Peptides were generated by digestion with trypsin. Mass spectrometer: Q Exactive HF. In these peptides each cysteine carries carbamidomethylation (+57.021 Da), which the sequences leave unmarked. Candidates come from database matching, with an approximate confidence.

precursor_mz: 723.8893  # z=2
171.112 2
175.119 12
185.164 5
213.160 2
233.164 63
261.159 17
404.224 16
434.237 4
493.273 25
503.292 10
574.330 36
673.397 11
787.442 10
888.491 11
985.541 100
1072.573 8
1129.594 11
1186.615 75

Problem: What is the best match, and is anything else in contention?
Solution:
* FLGGSPTNVAVAASR, high

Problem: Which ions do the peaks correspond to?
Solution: LG internal = 171.112; y1 = 175.119; a2 = 233.164; b2 = 261.159; y4 = 404.224; y10^2 = 493.273; y5 = 503.292; y6 = 574.330; y7 = 673.397; y8 = 787.442; y9 = 888.491; y10 = 985.541; y11 = 1072.573; y12 = 1129.594; y13 = 1186.615